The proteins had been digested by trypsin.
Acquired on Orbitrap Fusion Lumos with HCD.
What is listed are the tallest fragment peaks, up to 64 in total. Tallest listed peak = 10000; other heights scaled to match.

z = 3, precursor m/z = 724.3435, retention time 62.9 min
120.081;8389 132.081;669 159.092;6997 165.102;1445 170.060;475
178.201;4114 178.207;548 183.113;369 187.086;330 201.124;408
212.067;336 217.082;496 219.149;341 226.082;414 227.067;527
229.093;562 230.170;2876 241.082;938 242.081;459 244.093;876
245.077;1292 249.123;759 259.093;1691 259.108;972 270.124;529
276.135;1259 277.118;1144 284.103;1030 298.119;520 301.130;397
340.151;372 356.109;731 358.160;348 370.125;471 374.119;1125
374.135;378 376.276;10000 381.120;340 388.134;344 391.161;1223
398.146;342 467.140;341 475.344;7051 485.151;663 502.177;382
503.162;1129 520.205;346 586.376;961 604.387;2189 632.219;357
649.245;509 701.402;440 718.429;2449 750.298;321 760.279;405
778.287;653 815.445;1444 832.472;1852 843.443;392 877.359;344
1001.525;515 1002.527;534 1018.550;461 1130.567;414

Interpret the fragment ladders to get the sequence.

The precursor sits at m/z 724.3435 with charge 3+, so the neutral mass is 2170.009 Da.

y series, read from the C-terminus, starting from water plus a proton (19.018):
y1 376.276: +357.258 = K(+229.16)
y2 475.344: +99.068 = V
y3 604.387: +129.043 = E
y4 718.429: +114.042 = N
y5 832.472: +114.043 = N
y6 1018.550: +186.078 = W
The gap from the last y ion to the whole peptide (MH+) is 1152.47, which corresponds to a stretch of undetermined residues

b series | from N-terminus | start H+ (1.007):
b2 276.135: +275.128 = a gap consistent with F + Q
b3 391.161: +115.026 = D
b4 520.205: +129.044 = E
b5 649.245: +129.040 = E
b6 778.287: +129.042 = E
b7 877.359: +99.072 = V

Joining the ladders at b 877.359 and y 1018.550: 276.11 = a gap consistent with E + F

Putting the steps together: [275.128]DEEEV[276.11]WNNEVK[+229.1629]. This is not a full sequence.

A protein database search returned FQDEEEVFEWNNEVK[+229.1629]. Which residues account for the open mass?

275.128: FQ, 275.127 by calculation
276.11: FE, 276.111 by calculation
Total: 2170.006 Da calculated, 2170.009 Da from the precursor.

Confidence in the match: high, 99%
Annotation:
376.28  y1+ +K[+229.1629]
475.34  y2+ +V
604.39  y3+ +E
718.43  y4+ +N
832.47  y5+ +N
1018.55  y6+ +W
276.14  b2+ +FQ
391.16  b3+ +D
520.21  b4+ +E
649.25  b5+ +E
778.29  b6+ +E
877.36  b7+ +V
586.38  y3-H2O+
701.40  y4-NH3+
815.45  y5-NH3+
1001.53  y6-NH3+
1130.57  y7-NH3+
259.11  b2-NH3+
374.14  b3-NH3+
632.22  b5-NH3+
760.28  b6-H2O+
750.30  a6+
217.08  int DE-CO
227.07  int DE-H2O
229.09  int NN
241.08  int EE-H2O
244.09  int QD
245.08  int DE
249.12  int FE-CO
259.09  int EE
277.12  int FE
301.13  int WN
340.15  int EEV-H2O
356.11  int DEE-H2O
358.16  int EEV
370.13  int EEE-H2O
374.12  int DEE
388.13  int EEE
502.18  int QDEE
503.16  int DEEE
120.08  imm. F
159.09  imm. W
230.17  cleaved tag
1002.53  y6-NH3+ iso1